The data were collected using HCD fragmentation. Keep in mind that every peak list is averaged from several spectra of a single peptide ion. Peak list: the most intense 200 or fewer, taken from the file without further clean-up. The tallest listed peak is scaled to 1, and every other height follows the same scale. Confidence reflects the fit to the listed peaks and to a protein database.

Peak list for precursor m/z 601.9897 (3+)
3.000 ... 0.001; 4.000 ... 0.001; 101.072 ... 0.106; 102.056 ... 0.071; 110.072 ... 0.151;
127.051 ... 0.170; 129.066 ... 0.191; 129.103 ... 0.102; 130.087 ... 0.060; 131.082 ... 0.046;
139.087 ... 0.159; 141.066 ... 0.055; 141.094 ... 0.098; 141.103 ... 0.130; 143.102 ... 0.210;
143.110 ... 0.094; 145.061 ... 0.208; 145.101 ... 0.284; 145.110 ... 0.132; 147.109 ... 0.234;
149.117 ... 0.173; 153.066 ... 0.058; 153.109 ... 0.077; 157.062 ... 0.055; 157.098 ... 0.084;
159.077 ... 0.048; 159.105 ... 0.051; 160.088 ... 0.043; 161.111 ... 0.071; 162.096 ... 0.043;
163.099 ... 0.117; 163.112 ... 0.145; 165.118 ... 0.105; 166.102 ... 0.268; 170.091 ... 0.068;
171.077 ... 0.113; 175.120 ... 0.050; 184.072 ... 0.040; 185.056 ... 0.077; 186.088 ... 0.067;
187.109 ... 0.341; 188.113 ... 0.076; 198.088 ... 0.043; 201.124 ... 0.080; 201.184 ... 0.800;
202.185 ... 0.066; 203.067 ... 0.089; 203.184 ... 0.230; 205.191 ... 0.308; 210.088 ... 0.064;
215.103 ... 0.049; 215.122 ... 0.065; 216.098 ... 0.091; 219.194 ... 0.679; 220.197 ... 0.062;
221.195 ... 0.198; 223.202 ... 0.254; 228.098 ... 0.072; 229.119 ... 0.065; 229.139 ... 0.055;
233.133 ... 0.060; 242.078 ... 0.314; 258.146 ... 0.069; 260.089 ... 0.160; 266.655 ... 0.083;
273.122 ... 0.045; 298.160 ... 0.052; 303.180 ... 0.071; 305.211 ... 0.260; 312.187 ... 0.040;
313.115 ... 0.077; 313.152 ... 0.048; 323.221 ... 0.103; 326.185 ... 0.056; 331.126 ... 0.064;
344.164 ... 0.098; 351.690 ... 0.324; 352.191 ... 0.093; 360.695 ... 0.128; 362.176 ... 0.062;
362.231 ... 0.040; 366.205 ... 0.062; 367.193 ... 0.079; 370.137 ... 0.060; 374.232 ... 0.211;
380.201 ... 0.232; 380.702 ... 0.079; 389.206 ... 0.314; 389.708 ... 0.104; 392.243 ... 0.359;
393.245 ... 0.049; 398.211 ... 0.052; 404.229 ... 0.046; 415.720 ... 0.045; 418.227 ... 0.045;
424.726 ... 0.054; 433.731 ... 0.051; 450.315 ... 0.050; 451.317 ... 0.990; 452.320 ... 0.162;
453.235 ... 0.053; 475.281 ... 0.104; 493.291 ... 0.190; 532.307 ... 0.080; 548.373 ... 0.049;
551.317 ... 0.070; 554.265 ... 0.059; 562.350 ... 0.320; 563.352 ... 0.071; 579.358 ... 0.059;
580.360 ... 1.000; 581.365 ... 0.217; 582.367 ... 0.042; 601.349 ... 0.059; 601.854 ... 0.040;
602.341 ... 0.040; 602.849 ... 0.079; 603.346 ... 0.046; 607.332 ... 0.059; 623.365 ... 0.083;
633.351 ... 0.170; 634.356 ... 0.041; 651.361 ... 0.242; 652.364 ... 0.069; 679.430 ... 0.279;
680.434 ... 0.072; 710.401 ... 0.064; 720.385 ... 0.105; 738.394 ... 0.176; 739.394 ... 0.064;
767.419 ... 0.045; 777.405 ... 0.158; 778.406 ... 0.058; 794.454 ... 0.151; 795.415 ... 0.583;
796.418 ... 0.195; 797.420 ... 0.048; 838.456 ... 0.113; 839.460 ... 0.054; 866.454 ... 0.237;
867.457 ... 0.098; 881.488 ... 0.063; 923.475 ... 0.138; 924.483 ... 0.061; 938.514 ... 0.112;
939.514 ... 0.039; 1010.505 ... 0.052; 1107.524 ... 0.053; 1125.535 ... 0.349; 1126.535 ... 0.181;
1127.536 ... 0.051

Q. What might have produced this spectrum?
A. {"(itraq8)-STGTSGAGSDVEK(itraq8)": 0.99}

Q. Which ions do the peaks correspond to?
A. 451.317 -> y1, 580.360 -> y2, 679.430 -> y3, 794.454 -> y4, 881.488 -> y5, 938.514 -> y6, 392.243 -> b1, 493.291 -> b2, 651.361 -> b4, 738.394 -> b5, 795.415 -> b6, 866.454 -> b7, 923.475 -> b8, 1010.505 -> b9, 1125.535 -> b10, 562.350 -> y2-18, 475.281 -> b2-18, 532.307 -> b3-18, 633.351 -> b4-18, 720.385 -> b5-18, 777.405 -> b6-18, 1107.524 -> b10-18, 623.365 -> a4, 710.401 -> a5, 767.419 -> a6, 838.456 -> a7, 186.088 -> int GAG, 198.088 -> int SGA-18, 216.098 -> int SGA, 242.078 -> int GSD-18, 260.089 -> int GSD, 273.122 -> int SGAG, 331.126 -> int AGSD, 102.056 -> imm E, 305.211 -> intact tag, 393.245 -> b1 isotope, 452.320 -> y1 isotope, 563.352 -> y2-18 isotope, 581.365 -> y2 isotope, 582.367 -> y2 2nd isotope, 634.356 -> b4-18 isotope, 652.364 -> b4 isotope, 680.434 -> y3 isotope, 739.394 -> b5 isotope, 778.406 -> b6-18 isotope, 796.418 -> b6 isotope, 797.420 -> b6 2nd isotope, 839.460 -> a7 isotope, 867.457 -> b7 isotope, 924.483 -> b8 isotope, 939.514 -> y6 isotope, 1126.535 -> b10 isotope, 1127.536 -> b10 2nd isotope